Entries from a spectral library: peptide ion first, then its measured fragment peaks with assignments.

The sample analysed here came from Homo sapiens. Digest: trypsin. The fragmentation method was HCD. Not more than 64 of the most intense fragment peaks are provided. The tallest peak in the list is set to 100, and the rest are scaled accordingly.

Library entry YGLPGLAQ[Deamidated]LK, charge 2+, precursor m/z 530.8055
110.072	4	?
120.075	2	?
120.081	19	?
129.103	16	y1-H2O
130.087	4	y1-NH3
133.087	2	?
136.076	44	imm Y
136.086	3	?
147.113	9	y1
155.082	2	int. PG
157.098	2	?
159.114	2	?
173.129	8	?
175.119	6	?
185.092	2	?
185.166	2	?
187.109	3	?
187.145	4	?
193.098	3	a2
197.129	3	?
201.124	3	?
221.093	36	b2
223.108	41	?
233.129	7	?
251.104	8	?
253.142	10	?
260.198	8	y2
268.166	4	int. GLP
274.120	2	?
289.155	2	?
301.143	2	?
334.177	3	b3
339.203	3	int. PGLA
364.222	35	y7++
375.235	2	?
376.151	7	?
390.728	3	?
418.222	3	?
443.743	2	?
460.280	4	y4
468.247	17	int. PGLAQ[Deamidated]
496.299	2	?
503.334	3	?
548.311	8	?
573.363	3	y5
577.795	2	?
581.330	4	int. PGLAQ[Deamidated]L
599.340	2	?
626.330	9	?
630.384	15	y6
632.374	4	?
669.834	6	?
670.340	8	?
709.429	3	?
723.419	3	?
727.437	100	y7
728.325	2	?
745.457	7	?
748.398	2	?
767.100	2	?
780.451	10	?
876.506	8	?
897.548	10	y9
991.528	8	?
Chance of being right: 0.99

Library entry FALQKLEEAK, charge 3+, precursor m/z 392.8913
120.081	100	imm F
129.102	15	y1-H2O
130.086	6	y1-NH3
131.118	5	?
136.076	3	?
143.118	4	?
147.112	8	y1
149.023	10	?
157.133	11	int. AL-CO
167.034	2	?
171.113	2	?
175.119	2	?
185.128	5	int. AL
185.165	1	?
191.117	25	a2
200.139	2	y2-H2O
208.097	1	?
218.149	17	y2
219.112	12	b2
225.123	4	int. LE-H2O
239.150	2	?
240.133	5	?
242.149	7	int. LQ
243.134	1	int. LE
249.158	2	?
313.187	2	int. ALQ
329.181	3	y3-H2O
347.191	4	y3
353.215	2	?
359.212	1	y6++
370.246	1	int. LQK
372.177	2	int. LEE
375.234	3	?
414.234	12	y7-H2O++
414.728	16	y7-NH3++
423.238	3	y7++
458.224	3	y4-H2O
462.262	5	?
476.233	7	y4
479.781	15	y8++
482.261	1	?
500.276	2	?
502.301	1	?
503.294	6	?
506.789	2	y9-NH3++
515.299	20	y9++
554.370	1	?
571.307	3	y5-H2O
589.317	17	y5
610.321	2	?
615.382	4	?
616.377	5	?
673.398	13	?
681.365	1	?
682.350	1	?
683.410	1	?
687.328	4	?
699.389	2	?
717.412	25	y6
741.410	2	?
812.448	3	?
827.461	2	y7-H2O
828.444	7	y7-NH3
845.473	7	y7
Chance of being right: 0.99